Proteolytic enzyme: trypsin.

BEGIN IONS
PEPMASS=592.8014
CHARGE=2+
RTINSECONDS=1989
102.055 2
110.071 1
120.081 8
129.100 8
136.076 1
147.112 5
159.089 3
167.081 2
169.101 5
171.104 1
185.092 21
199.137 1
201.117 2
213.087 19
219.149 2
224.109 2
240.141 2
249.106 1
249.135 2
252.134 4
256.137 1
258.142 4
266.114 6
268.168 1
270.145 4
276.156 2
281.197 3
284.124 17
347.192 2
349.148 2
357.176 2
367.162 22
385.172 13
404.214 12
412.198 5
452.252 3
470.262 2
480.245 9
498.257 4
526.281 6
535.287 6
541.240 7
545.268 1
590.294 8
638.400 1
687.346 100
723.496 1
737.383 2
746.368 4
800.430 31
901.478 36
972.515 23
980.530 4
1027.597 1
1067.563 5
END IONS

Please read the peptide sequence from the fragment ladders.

The 2+ precursor at m/z 592.8014 corresponds to a neutral mass of 1183.588 Da.

With water plus a proton (19.018) as the starting point, the y ladder from the C-terminus reads:
y1 147.112: +128.094 = K
y2 276.156: +129.044 = E
y3 347.192: +71.036 = A
y4 404.214: +57.022 = G
y5 590.294: +186.080 = W
y6 687.346: +97.052 = P
y7 800.430: +113.084 = L/I
y8 901.478: +101.048 = T
y9 972.515: +71.037 = A
From the final y ion to the whole peptide (MH+): 212.08 = a mass that would fit D + P

Here is the b series, read from the N-terminus and starting from a proton (1.007):
b2 213.087: +212.080 = a mass that would fit D + P
b3 284.124: +71.037 = A
b4 385.172: +101.048 = T
b5 498.257: +113.085 = L/I

These singly charged ions give only part of the sequence: [212.080 Da]ATLPWGAEK. Each L may be isoleucine.

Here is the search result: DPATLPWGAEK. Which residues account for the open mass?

The gap of 212.080 is DP, calculated 212.080.
The peptide's calculated mass is 1183.587 Da.

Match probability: 99%
Interpreted peaks: 147.11 [y1], 276.16 [y2], 347.19 [y3], 404.21 [y4], 590.29 [y5], 687.35 [y6], 800.43 [y7], 901.48 [y8], 972.52 [y9], 535.29 [y10²⁺], 213.09 [b2], 284.12 [b3], 385.17 [b4], 498.26 [b5], 258.14 [y2-H2O], 526.28 [y10-H2O²⁺], 266.11 [b3-H2O], 367.16 [b4-H2O], 480.25 [b5-H2O], 185.09 [a2], 357.18 [a4], 470.26 [a5], 252.13 [PAT-H2O internal], 270.15 [PAT internal], 412.20 [PWGA internal], 541.24 [PWGAE internal], 102.06 [E immonium], 159.09 [W immonium]